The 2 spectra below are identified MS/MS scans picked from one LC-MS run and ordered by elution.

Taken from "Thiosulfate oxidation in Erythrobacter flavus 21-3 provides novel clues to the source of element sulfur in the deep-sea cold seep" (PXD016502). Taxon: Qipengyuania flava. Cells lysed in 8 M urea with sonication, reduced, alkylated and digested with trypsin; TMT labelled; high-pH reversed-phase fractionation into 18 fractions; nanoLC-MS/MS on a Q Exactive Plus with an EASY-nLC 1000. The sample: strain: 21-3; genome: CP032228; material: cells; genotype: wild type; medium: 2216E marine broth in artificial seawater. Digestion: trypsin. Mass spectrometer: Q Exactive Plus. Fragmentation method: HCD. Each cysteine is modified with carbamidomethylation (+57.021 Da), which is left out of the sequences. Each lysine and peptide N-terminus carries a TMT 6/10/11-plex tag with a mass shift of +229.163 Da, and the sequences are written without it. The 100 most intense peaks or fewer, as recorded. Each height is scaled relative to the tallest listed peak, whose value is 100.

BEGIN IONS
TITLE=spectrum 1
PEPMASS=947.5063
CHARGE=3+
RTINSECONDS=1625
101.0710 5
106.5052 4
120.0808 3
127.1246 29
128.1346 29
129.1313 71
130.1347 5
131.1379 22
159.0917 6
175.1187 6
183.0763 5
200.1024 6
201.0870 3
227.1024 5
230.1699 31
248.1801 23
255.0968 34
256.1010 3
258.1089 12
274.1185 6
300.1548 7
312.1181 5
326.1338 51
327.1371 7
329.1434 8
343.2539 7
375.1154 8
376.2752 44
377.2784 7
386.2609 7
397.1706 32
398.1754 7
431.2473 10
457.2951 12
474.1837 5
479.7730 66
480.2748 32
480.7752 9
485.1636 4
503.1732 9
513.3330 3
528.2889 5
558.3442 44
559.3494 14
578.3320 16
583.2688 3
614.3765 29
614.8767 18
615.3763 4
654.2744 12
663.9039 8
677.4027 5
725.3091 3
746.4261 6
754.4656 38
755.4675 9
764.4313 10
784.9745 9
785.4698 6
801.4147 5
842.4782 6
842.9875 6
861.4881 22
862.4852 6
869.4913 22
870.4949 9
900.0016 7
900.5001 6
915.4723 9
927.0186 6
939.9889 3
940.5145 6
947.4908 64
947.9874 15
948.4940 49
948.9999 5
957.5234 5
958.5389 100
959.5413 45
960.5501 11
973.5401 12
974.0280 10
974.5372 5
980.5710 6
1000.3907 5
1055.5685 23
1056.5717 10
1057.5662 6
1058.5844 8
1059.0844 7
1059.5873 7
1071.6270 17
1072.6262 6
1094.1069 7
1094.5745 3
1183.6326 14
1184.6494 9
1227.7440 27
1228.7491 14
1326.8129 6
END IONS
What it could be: {"GVATPVN(deam)WQSGDDVIIPPSVSDK": "confident"}
Matched peaks: 958.5389 is y7 | 129.1313 is reporter ion | 479.7730 is y7²⁺ | 959.5413 is y7 isotope | 376.2752 is y1 | 558.3442 is b4 | 754.4656 is b6 | 480.2748 is y7²⁺ isotope | 230.1699 is cleaved tag | 127.1246 is reporter ion | 128.1346 is reporter ion | 1055.5685 is b8 | 869.4913 is b7 | 131.1379 is reporter ion | 861.4881 is y6 | 1071.6270 is y8 | 578.3320 is y3 | 559.3494 is b4 isotope | 1183.6326 is b9 | 457.2951 is b3 | 960.5501 is y7 2nd isotope | 431.2473 is y6²⁺ | 1056.5717 is b8 isotope | 764.4313 is y5 | 480.7752 is y7²⁺ 2nd isotope | 755.4675 is b6 isotope | 870.4949 is b7 isotope | 375.1154 is SGDD internal | 386.2609 is b2 | 377.2784 is y1 isotope | 159.0917 is W immonium | 1072.6262 is y8 isotope | 862.4852 is y6 isotope | 746.4261 is y5-H2O | 1057.5662 is b8 2nd isotope | 130.1347 is reporter ion | 101.0710 is Q immonium | 677.4027 is y4 | 583.2688 is PPSVSD internal

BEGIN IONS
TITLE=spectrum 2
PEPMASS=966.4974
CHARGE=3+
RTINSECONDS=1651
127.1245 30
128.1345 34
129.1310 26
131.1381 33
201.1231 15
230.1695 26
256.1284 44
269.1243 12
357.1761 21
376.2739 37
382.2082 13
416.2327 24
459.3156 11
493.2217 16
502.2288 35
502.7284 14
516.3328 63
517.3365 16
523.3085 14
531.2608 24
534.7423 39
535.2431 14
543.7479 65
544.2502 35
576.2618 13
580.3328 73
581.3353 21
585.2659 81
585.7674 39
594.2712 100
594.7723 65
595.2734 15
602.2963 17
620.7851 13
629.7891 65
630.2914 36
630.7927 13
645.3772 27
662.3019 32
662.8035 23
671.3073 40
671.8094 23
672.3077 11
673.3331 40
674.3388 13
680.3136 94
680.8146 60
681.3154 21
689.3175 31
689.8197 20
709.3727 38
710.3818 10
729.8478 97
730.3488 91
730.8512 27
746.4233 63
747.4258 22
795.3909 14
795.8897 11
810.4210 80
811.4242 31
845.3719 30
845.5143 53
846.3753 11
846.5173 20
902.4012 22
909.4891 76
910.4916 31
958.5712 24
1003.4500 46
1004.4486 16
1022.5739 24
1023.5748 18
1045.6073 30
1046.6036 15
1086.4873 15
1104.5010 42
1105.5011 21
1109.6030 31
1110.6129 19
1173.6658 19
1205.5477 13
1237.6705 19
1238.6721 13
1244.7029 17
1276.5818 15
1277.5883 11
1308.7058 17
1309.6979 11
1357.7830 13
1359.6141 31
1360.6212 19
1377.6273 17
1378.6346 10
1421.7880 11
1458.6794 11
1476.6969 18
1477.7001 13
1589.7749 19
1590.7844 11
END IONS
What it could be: {"AN(deam)DAAGDGTTTATVLAQSIVTEGM(ox)K": "confident"}
Matched peaks: 585.2659 is b4-NH3 | 810.4210 is y5 | 909.4891 is y6 | 580.3328 is y3 | 516.3328 is y3-CH4SO | 746.4233 is y5-CH4SO | 1003.4500 is b9 | 1104.5010 is b10 | 673.3331 is b5 | 709.3727 is y4 | 376.2739 is y1 | 128.1345 is reporter ion | 131.1381 is reporter ion | 1359.6141 is b13-H2O | 910.4916 is y6 isotope | 1109.6030 is y8 | 811.4242 is y5 isotope | 845.3719 is b7 | 1045.6073 is y8-CH4SO | 127.1245 is reporter ion | 645.3772 is y4-CH4SO | 129.1310 is reporter ion | 230.1695 is cleaved tag | 1022.5739 is y7 | 416.2327 is b2 | 531.2608 is b3 | 958.5712 is y7-CH4SO | 902.4012 is b8 | 747.4258 is y5-CH4SO isotope | 1105.5011 is b10 isotope | 581.3353 is y3 isotope | 1110.6129 is y8 isotope | 1237.6705 is y9 | 1173.6658 is y9-CH4SO | 1360.6212 is b13-H2O isotope | 1589.7749 is b15 | 1476.6969 is b14 | 1023.5748 is y7 isotope | 1308.7058 is y10 | 1244.7029 is y10-CH4SO | 1377.6273 is b13 | 602.2963 is b4 | 517.3365 is y3-CH4SO isotope | 1004.4486 is b9 isotope | 1046.6036 is y8-CH4SO isotope | 1276.5818 is b12 | 1086.4873 is b10-H2O | 523.3085 is y2 | 674.3388 is b5 isotope | 1238.6721 is y9 isotope | 1205.5477 is b11 | 1357.7830 is y11-CH4SO | 1477.7001 is b14 isotope | 846.3753 is b7 isotope | 1277.5883 is b12 isotope | 1590.7844 is b15 isotope | 1458.6794 is b14-H2O | 1309.6979 is y10 isotope | 1421.7880 is y11 | 710.3818 is y4 isotope | 1378.6346 is b13 isotope